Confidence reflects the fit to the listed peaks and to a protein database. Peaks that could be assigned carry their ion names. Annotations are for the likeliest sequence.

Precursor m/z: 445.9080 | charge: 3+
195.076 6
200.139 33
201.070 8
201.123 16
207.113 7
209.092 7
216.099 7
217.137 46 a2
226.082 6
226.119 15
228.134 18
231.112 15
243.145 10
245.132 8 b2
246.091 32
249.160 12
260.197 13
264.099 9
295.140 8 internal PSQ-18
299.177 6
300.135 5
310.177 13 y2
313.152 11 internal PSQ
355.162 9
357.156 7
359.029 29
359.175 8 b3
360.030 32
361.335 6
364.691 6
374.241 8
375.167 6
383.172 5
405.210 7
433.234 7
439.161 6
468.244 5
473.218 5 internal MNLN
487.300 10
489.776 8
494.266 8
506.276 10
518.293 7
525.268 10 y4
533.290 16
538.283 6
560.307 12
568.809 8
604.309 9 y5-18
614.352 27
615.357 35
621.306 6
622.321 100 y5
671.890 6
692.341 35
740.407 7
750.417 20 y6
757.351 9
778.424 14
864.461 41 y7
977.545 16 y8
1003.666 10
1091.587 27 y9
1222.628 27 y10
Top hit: IMNLNKPSQYK
Estimated probability: 0.99
Modified residues: none | Elemental formula: C59H98N16O17S | Calculated monoisotopic mass: 1334.7017 Da | Precursor error: +0.4 ppm | Matched intensity: 37% | Backbone bonds with an ion: 8 of 10 | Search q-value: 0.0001 | Measured neutral mass: 1334.702 Da | Residues the ladder does not order: S8-Q9, Y10-K11

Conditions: The biological material was derived from Saccharomyces cerevisiae. Strep-Tactin affinity pull-down eluates reduced (TCEP), alkylated (IAA), S-trap tryptic digestion, OASIS desalting; nano-LC C18 (50 cm) 90 min gradient, data-dependent HCD on Orbitrap Fusion Lumos. Experimental condition: material: affinity pull-down eluate. For digestion, trypsin was used. Which instrument? Orbitrap Fusion Lumos. Fragment peaks have been charge-reduced to 1+ wherever their charge could be determined.